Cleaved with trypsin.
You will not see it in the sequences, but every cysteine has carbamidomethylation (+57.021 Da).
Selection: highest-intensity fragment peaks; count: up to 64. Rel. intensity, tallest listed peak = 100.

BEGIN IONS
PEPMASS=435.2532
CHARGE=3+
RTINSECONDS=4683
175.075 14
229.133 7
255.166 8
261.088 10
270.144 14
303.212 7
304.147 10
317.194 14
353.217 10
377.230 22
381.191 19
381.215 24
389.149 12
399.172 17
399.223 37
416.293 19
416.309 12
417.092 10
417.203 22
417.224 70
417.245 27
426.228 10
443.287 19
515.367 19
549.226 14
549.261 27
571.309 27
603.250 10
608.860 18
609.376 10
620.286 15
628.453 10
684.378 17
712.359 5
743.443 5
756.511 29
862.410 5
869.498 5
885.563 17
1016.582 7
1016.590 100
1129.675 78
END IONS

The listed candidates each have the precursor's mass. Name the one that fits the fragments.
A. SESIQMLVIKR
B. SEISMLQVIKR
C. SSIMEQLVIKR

The answer is SSIMEQLVIKR, option C. Matched b and y ions by option: 6 for A, 6 for B and 10 for C.

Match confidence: 99%
Annotation: 303.212 = y2; 416.293 = y3; 515.367 = y4; 628.453 = y5; 756.511 = y6; 885.563 = y7; 443.287 = y7++; 1016.590 = y8; 1129.675 = y9; 377.230 = y9+++; 608.860 = y10++; 270.144 = b3-H2O; 389.149 = internal-MEQ